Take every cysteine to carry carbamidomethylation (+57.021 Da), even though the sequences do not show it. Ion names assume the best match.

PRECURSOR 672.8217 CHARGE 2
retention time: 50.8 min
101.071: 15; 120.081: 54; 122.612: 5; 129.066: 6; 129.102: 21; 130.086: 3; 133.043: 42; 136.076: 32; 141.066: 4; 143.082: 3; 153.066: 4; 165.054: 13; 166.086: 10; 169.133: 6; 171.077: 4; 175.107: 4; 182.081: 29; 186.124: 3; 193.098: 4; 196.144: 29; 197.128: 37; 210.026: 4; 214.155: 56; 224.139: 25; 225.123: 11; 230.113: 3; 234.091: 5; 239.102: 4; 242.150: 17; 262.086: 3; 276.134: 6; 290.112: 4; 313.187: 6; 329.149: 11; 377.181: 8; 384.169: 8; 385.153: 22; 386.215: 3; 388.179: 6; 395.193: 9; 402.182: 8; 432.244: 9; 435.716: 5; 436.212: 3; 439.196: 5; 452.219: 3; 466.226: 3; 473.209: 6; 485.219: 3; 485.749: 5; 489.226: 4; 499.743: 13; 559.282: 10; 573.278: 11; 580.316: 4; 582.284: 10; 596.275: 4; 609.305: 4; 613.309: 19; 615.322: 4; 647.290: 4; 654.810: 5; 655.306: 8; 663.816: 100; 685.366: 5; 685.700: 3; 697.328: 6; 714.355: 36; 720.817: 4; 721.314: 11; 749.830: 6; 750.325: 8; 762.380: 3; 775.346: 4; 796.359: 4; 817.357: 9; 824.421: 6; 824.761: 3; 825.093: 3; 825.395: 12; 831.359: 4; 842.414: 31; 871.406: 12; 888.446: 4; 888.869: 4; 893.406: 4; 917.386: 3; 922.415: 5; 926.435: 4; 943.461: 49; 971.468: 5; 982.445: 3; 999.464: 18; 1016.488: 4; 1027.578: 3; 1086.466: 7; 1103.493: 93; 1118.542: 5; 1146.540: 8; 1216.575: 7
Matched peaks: a1 (101.071); F immonium (120.081); C(cam) immonium (133.043); Y immonium (136.076); y1 (182.081); a2 (214.155); b2-H2O (224.139); b2-NH3 (225.123); internal TQ (230.113); internal CT-CO (234.091); b2 (242.150); internal CT (262.086); internal QF (276.134); y2 (329.149); b3-H2O (384.169); b3-NH3 (385.153); internal QTR (386.215); b3 (402.182); b7-H2O++ (435.716); b7-NH3++ (436.212); y3-H2O (439.196); b4-H2O (485.219); b8-H2O++ (499.743); b9-H2O++ (573.278); b9++ (582.284); y4 (613.309); parent-H2O++ (663.816); y5-NH3 (697.328); y5 (714.355); y6-NH3 (825.395); y6 (842.414); b7-NH3 (871.406); y7-NH3 (926.435); y7 (943.461); b8-NH3 (999.464); b8 (1016.488); y8-NH3 (1086.466); y8 (1103.493); b9-NH3 (1146.540); y9 (1216.575)
Call: QLCTQTRQFY [0.99]
Mods: only the fixed ones
Monoisotopic mass: 1343.6292 Da
Precursor error: -0.3 ppm
Matched intensity: 68%
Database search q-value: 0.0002
Taxon: Homo sapiens
Residues whose order the peaks leave open: R7-Q8

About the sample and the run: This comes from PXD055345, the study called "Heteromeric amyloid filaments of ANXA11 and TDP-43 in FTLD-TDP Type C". Sample: Homo sapiens. Sample conditions: material: prefrontal cortex, sarkosyl-insoluble filament extract; clinical group: FTLD-TDP type C; extract: sarkosyl-insoluble, chymotrypsin digest; fraction: 4. Protease used: chymotrypsin. The spectra come from Q Exactive Plus, and fragmentation was by HCD.